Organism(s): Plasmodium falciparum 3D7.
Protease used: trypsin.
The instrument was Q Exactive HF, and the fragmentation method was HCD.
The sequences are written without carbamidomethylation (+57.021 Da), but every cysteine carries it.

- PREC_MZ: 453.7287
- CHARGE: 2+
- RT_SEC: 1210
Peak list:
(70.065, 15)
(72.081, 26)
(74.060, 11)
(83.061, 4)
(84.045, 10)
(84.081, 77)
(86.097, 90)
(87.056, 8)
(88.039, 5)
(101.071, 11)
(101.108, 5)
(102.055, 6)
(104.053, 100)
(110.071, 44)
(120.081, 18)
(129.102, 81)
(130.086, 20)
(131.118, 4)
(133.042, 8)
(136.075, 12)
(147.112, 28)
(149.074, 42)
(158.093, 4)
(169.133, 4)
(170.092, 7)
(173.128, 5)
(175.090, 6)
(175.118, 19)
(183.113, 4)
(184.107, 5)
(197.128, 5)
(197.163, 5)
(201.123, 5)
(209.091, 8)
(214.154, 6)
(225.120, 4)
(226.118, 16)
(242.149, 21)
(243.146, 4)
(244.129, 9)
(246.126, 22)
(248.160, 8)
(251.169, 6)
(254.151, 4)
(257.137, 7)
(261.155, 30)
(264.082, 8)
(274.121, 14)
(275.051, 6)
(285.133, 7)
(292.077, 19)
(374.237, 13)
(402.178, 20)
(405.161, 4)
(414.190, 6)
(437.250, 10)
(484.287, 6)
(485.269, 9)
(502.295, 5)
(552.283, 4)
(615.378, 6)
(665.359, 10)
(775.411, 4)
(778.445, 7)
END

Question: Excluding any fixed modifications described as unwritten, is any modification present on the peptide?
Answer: No, none to report.

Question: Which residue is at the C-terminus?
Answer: K (lysine).

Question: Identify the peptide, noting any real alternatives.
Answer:
* MCIQINK (confidence 99%)

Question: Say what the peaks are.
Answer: 104.053 = M immonium | 86.097 = L/I immonium | 129.102 = y1-H2O | 84.081 = K-NH3 immonium | 261.155 = y2 | 147.112 = y1 | 402.178 = int CIQ | 130.086 = y1-NH3 | 292.077 = b2 | 374.237 = y3 | 101.071 = Q immonium | 84.045 = Q-NH3 immonium | 485.269 = y4-NH3 | 244.129 = y2-NH3 | 87.056 = N immonium | 264.082 = a2 | 133.042 = C(cam) immonium | 615.378 = y5 | 484.287 = y4-H2O | 101.108 = K immonium | 502.295 = y4 | 775.411 = y6 | 243.146 = y2-H2O | 405.161 = b3

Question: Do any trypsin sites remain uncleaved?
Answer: It has none.

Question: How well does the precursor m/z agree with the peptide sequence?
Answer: Using the theoretical m/z of 453.7304, one obtains an error of -3.8 ppm.

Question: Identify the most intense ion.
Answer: The ion M immonium accounts for m/z 104.053: the immonium ion of methionine.